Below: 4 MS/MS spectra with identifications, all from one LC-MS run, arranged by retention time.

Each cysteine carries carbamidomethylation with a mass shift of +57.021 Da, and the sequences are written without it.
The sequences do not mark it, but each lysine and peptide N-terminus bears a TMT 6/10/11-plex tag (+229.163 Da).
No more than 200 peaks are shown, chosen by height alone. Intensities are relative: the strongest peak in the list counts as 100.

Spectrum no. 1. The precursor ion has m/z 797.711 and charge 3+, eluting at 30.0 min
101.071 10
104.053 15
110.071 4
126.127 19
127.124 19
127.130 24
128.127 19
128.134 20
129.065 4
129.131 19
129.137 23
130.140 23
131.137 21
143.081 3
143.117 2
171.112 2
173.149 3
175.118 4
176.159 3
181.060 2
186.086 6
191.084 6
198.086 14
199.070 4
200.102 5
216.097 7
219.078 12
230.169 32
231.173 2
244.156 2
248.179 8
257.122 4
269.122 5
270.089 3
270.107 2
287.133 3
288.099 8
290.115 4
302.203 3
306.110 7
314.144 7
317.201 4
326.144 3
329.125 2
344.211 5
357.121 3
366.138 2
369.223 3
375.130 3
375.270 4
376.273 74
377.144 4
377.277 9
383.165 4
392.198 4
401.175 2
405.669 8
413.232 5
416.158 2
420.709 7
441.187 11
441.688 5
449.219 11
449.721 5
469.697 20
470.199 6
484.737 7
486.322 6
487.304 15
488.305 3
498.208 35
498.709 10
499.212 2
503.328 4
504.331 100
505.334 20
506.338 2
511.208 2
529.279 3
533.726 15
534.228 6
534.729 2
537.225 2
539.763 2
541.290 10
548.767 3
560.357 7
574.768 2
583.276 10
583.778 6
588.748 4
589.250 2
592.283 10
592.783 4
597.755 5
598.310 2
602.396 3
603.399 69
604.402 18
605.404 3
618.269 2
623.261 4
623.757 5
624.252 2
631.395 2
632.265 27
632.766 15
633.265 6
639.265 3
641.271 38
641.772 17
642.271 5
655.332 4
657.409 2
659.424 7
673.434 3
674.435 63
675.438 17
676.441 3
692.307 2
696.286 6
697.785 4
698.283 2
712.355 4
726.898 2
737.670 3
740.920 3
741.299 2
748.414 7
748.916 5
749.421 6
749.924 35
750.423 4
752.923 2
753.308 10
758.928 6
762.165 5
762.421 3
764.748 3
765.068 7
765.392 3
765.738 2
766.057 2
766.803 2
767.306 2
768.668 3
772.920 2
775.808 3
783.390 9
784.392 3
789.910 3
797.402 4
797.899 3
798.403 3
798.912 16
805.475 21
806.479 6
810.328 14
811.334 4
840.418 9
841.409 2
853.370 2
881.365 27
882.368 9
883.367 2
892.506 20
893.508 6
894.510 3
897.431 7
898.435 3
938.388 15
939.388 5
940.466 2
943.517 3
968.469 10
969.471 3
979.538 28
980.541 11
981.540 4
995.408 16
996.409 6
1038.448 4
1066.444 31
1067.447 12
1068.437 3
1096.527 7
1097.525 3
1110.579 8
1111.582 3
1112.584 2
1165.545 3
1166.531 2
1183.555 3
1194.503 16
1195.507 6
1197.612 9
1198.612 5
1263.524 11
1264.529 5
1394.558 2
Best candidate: NS[Phospho]QGGGAGGAQSMSSMAVQK
Certainty: almost certain
Close rivals: none in contention
Peak identities: 101.071 imm. Q; 104.053 imm. M; 126.127 reporter; 127.124 reporter; 127.130 reporter; 128.127 reporter; 128.134 reporter; 129.065 int. GA; 129.131 reporter; 129.137 reporter; 130.140 reporter; 131.137 reporter; 143.117 int. AV-CO; 171.112 int. AV; 186.086 int. QG; 191.084 int. SM-CO; 198.086 int. QS-H2O; 200.102 int. AQ; 216.097 int. QS; 219.078 int. SM; 230.169 whole tag; 231.173 whole tag iso1; 244.156 y2-NH3 2+; 257.122 int. GAQ; 269.122 int. AQS-H2O; 287.133 int. AQS; 288.099 int. SMS-H2O; 290.115 int. SMA; 302.203 y3 2+; 306.110 int. SMS; 314.144 int. GGAQ; 344.211 b1; 376.273 y1; 377.144 int. SSMA; 377.277 y1 iso1; 413.232 b2-H3PO4; 486.322 y2-H2O; 487.304 y2-NH3; 488.305 y2-NH3 iso1; 504.331 y2; 505.334 y2 iso1; 506.338 y2 iso2; 511.208 b2; 541.290 b3-H3PO4; 598.310 b4-H3PO4; 603.399 y3; 604.402 y3 iso1; 605.404 y3 iso2; 639.265 b3; 655.332 b5-H3PO4; 657.409 y4-NH3; 674.435 y4; 675.438 y4 iso1; 676.441 y4 iso2; 696.286 b4; 712.355 b6-H3PO4; 753.308 b5; 783.390 b7-H3PO4; 784.392 b7-H3PO4 iso1; 805.475 y5; 806.479 y5 iso1; 810.328 b6; 811.334 b6 iso1; 840.418 b8-H3PO4; 853.370 a7; 881.365 b7; 882.368 b7 iso1; 883.367 b7 iso2; 892.506 y6; 893.508 y6 iso1; 894.510 y6 iso2; 897.431 b9-H3PO4; 898.435 b9-H3PO4 iso1; 938.388 b8; 939.388 b8 iso1; 968.469 b10-H3PO4; 969.471 b10-H3PO4 iso1; 979.538 y7; 980.541 y7 iso1; 981.540 y7 iso2; 995.408 b9; 996.409 b9 iso1; 1038.448 a10; 1066.444 b10; 1067.447 b10 iso1; 1096.527 b11-H3PO4; 1097.525 b11-H3PO4 iso1; 1110.579 y8; 1111.582 y8 iso1; 1112.584 y8 iso2; 1183.555 b12-H3PO4; 1194.503 b11; 1195.507 b11 iso1; 1197.612 y9; 1198.612 y9 iso1; 1263.524 b12-H2O; 1264.529 b12-H2O iso1; 1394.558 b13-H2O

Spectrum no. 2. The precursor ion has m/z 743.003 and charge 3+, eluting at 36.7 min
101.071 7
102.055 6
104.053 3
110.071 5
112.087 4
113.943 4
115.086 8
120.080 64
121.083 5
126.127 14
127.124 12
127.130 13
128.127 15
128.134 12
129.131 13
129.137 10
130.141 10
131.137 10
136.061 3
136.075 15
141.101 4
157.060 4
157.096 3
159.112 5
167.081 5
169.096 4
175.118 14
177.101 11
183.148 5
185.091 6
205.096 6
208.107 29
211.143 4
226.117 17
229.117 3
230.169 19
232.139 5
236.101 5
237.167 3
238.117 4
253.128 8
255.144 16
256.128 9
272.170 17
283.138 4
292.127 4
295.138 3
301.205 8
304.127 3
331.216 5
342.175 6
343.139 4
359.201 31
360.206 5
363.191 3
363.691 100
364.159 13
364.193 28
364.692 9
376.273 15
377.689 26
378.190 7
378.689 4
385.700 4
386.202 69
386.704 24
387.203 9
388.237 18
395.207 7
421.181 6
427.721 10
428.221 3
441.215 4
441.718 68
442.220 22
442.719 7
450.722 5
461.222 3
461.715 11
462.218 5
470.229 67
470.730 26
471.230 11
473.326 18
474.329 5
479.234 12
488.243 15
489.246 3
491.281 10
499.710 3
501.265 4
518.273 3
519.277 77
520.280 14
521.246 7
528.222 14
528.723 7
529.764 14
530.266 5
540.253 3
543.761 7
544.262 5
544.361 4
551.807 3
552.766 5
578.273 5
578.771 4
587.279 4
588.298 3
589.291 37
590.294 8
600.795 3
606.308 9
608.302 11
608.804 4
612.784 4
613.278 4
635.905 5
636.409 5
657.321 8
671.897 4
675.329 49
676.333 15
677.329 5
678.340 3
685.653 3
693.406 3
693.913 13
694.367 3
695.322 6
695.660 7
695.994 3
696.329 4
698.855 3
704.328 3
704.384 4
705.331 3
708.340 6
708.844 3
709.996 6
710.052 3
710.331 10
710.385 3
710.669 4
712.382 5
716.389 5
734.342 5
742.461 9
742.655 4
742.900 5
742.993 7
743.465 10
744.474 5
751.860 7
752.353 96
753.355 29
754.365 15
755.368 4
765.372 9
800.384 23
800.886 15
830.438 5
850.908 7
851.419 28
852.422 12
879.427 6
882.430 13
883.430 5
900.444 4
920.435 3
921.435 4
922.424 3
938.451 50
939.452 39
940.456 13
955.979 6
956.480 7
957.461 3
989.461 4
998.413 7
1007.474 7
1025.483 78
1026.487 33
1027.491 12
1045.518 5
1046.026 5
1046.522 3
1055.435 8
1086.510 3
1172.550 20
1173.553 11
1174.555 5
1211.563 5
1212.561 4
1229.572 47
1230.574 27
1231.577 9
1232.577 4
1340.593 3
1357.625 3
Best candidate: ASMSS[Phospho]PQGFSSVYTESPR
Certainty: almost certain
Close rivals: none in contention
Peak identities: 101.071 imm. Q; 102.055 imm. E; 104.053 imm. M; 112.087 imm. R-NH3; 120.080 imm. F; 121.083 imm. F iso1; 126.127 reporter; 127.124 reporter; 127.130 reporter; 128.127 reporter; 128.134 reporter; 129.131 reporter; 129.137 reporter; 130.141 reporter; 131.137 reporter; 136.075 imm. Y; 157.096 int. SP-CO; 167.081 int. SP-H2O; 175.118 y1; 177.101 int. GF-CO; 185.091 int. SP; 205.096 int. GF; 226.117 int. PQ; 230.169 whole tag; 255.144 y2-NH3; 272.170 y2; 283.138 int. PQG; 292.127 int. GFS; 301.205 b1; 342.175 y3-NH3; 359.201 y3; 360.206 y3 iso1; 388.237 b2; 470.229 y4-H2O; 471.230 y4-H2O iso1; 488.243 y4; 489.246 y4 iso1; 491.281 a3; 501.265 b3-H2O; 519.277 b3; 520.280 b3 iso1; 588.298 b4-H2O; 589.291 y5; 590.294 y5 iso1; 606.308 b4; 675.329 b5-H3PO4; 676.333 b5-H3PO4 iso1; 734.342 y6-H2O; 742.993 precursor 3+; 752.353 y6; 753.355 y6 iso1; 754.365 y6 iso2; 755.368 y6 iso3; 851.419 y7; 852.422 y7 iso1; 900.444 b7-H3PO4; 920.435 y8-H2O; 938.451 y8; 939.452 y8 iso1; 940.456 y8 iso2; 957.461 b8-H3PO4; 998.413 b7; 1007.474 y9-H2O; 1025.483 y9; 1026.487 y9 iso1; 1027.491 y9 iso2; 1055.435 b8; 1172.550 y10; 1173.553 y10 iso1; 1174.555 y10 iso2; 1211.563 y11-H2O; 1212.561 y11-H2O iso1; 1229.572 y11; 1230.574 y11 iso1; 1231.577 y11 iso2; 1232.577 y11 iso3; 1340.593 y12-NH3; 1357.625 y12

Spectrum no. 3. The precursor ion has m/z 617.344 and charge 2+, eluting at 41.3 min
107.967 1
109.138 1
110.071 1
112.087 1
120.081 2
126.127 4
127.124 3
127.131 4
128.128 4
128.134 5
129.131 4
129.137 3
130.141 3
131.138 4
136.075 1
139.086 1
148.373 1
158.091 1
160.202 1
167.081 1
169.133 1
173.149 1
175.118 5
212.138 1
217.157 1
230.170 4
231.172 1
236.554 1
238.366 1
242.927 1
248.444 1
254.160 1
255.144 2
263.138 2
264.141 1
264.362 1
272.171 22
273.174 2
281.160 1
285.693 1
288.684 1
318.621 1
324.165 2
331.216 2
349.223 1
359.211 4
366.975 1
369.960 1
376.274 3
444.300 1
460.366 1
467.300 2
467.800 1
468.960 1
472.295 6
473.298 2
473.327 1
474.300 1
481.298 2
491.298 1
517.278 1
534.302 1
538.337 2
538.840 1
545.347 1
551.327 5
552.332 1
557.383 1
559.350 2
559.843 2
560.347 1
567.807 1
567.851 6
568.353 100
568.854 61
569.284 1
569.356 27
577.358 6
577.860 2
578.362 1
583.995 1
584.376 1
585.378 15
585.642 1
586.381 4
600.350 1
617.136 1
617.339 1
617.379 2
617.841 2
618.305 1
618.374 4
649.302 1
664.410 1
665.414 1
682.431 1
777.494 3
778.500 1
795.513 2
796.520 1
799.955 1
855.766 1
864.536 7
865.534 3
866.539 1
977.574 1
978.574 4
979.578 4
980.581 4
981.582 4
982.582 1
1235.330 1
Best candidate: ELLPLS[Phospho]PR
Certainty: almost certain
Close rivals: none in contention
Peak identities: 112.087 imm. R-NH3; 126.127 reporter; 127.124 reporter; 127.131 reporter; 128.128 reporter; 128.134 reporter; 129.131 reporter; 129.137 reporter; 130.141 reporter; 131.138 reporter; 158.091 y1-NH3; 175.118 y1; 230.170 whole tag; 231.172 whole tag iso1; 254.160 y2-H2O; 255.144 y2-NH3; 272.171 y2; 273.174 y2 iso1; 331.216 a1; 359.211 b1; 444.300 a2; 472.295 b2; 473.298 b2 iso1; 474.300 b2 iso2; 551.327 y5-H3PO4; 552.332 y5-H3PO4 iso1; 557.383 a3; 568.353 precursor-H3PO4 2+; 568.854 precursor-H3PO4 2+ iso1; 569.356 precursor-H3PO4 2+ iso2; 585.378 b3; 586.381 b3 iso1; 617.339 precursor 2+; 617.841 precursor 2+ iso1; 649.302 y5; 664.410 y6-H3PO4; 665.414 y6-H3PO4 iso1; 682.431 b4; 795.513 b5; 796.520 b5 iso1; 864.536 b6-H3PO4; 865.534 b6-H3PO4 iso1; 866.539 b6-H3PO4 iso2

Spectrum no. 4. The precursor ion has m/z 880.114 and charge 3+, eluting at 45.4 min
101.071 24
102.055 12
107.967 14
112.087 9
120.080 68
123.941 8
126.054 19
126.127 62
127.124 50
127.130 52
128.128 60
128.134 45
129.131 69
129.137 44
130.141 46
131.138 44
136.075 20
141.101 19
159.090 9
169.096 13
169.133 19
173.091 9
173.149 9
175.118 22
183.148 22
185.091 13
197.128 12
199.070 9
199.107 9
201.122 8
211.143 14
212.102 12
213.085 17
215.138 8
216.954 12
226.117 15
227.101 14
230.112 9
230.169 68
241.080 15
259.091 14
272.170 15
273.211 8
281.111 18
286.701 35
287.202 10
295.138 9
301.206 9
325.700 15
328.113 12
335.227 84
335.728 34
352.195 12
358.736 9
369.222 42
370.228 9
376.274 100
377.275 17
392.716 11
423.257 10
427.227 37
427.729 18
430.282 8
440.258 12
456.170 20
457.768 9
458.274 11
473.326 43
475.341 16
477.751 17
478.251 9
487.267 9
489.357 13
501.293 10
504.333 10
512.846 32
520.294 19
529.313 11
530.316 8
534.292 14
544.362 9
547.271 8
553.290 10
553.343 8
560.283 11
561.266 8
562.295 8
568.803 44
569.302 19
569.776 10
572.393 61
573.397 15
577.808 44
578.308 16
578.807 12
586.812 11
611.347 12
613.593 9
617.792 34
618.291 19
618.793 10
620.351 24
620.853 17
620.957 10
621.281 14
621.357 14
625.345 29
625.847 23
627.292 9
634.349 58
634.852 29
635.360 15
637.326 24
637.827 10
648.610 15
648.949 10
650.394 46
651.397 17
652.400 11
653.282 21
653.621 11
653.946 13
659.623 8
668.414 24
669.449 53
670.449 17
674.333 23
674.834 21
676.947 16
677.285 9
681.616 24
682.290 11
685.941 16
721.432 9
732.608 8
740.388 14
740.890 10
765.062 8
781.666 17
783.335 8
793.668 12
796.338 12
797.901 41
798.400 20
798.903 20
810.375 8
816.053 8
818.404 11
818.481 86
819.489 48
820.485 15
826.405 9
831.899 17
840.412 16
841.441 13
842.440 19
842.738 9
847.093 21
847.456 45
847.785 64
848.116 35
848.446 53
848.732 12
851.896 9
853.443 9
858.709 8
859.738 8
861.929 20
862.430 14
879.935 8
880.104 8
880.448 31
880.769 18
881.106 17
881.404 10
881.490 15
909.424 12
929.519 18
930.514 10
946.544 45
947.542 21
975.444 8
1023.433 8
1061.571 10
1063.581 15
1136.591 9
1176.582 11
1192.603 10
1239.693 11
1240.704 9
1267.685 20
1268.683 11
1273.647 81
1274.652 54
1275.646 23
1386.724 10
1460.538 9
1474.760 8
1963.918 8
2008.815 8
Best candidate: DRPWS[Phospho]TISIPDDQPAPLAPPR
Certainty: highly likely
Close rivals: none in contention
Peak identities: 101.071 imm. Q; 112.087 imm. R-NH3; 126.127 reporter; 127.124 reporter; 127.130 reporter; 128.128 reporter; 128.134 reporter; 129.131 reporter; 129.137 reporter; 130.141 reporter; 131.138 reporter; 159.090 imm. W; 175.118 y1; 230.169 whole tag; 272.170 y2; 325.700 y6 2+; 328.113 int. PDD; 352.195 y3-NH3; 369.222 y3; 370.228 y3 iso1; 392.716 b4 2+; 427.227 b5-H3PO4 2+; 427.729 b5-H3PO4 2+ iso1; 440.258 y4; 456.170 int. PDDQ; 477.751 b6-H3PO4 2+; 478.251 b6-H3PO4 2+ iso1; 501.293 b2; 534.292 b7-H3PO4 2+; 553.343 y5; 577.808 b8-H3PO4 2+; 578.308 b8-H3PO4 2+ iso1; 578.807 b8-H3PO4 2+ iso2; 617.792 b8-H2O 2+; 618.291 b8-H2O 2+ iso1; 618.793 b8-H2O 2+ iso2; 634.349 b9-H3PO4 2+; 634.852 b9-H3PO4 2+ iso1; 635.360 b9-H3PO4 2+ iso2; 637.326 y12 2+; 637.827 y12 2+ iso1; 650.394 y6; 651.397 y6 iso1; 652.400 y6 iso2; 674.333 b9-H2O 2+; 674.834 b9-H2O 2+ iso1; 721.432 y7; 740.388 b11-H3PO4 2+; 740.890 b11-H3PO4 2+ iso1; 797.901 b12-H3PO4 2+; 798.400 b12-H3PO4 2+ iso1; 798.903 b12-H3PO4 2+ iso2; 818.481 y8; 819.489 y8 iso1; 820.485 y8 iso2; 847.456 precursor-H3PO4 3+; 847.785 precursor-H3PO4 3+ iso1; 848.116 precursor-H3PO4 3+ iso2; 848.446 precursor-H3PO4 3+ iso3; 853.443 b5-H3PO4; 861.929 b13-H3PO4 2+; 862.430 b13-H3PO4 2+ iso1; 880.104 precursor 3+; 929.519 y9-NH3; 930.514 y9-NH3 iso1; 946.544 y9; 947.542 y9 iso1; 1061.571 y10; 1176.582 y11; 1267.685 b9-H3PO4; 1268.683 b9-H3PO4 iso1; 1273.647 y12; 1274.652 y12 iso1; 1275.646 y12 iso2; 1386.724 y13

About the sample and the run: Sample species: Danio rerio. Recorded for this sample: material: liver; extract: IMAC phosphopeptide enrichment; tmt mix: wild type and elovl6 knockout livers. The peptides come from proteins digested with trypsin. MS/MS on Q Exactive Plus, fragmentation by HCD.